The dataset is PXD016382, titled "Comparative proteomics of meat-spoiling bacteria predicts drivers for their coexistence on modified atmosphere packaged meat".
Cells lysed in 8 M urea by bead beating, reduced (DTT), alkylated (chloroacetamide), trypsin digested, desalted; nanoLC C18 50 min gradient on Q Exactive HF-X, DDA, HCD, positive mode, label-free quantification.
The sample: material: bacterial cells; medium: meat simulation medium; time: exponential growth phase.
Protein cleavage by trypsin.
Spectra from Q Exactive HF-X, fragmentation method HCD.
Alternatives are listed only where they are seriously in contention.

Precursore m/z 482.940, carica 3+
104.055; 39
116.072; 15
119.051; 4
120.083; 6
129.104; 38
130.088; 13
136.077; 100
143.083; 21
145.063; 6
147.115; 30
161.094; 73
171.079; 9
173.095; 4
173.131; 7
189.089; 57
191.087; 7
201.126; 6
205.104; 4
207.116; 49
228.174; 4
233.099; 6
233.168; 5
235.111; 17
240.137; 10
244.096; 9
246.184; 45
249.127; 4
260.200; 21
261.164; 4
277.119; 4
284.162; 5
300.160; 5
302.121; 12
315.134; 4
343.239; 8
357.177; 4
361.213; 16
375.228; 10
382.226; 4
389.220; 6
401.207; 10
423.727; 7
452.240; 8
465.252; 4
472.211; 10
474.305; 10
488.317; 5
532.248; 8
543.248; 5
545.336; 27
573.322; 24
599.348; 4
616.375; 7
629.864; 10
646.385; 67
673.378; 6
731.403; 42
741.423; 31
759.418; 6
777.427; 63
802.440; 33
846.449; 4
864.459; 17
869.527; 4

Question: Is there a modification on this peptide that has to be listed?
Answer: No modification to report.

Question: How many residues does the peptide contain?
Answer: Residue count: 13.

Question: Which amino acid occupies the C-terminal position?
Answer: Lysine, K.

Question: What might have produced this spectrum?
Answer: {"TSIFEKPATEPVK": 0.99}

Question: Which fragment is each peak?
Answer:
161.094  a(2)
189.089  b(2)
246.184  y(2)
129.104  y(1)-H2O
741.423  y(7)
147.115  y(1)
130.088  y(1)-NH3
629.864  y(11)^2
171.079  b(2)-H2O
343.239  y(3)
120.083  F immonium
673.378  y(12)^2
284.162  b(3)-H2O
869.527  y(8)
228.174  y(2)-H2O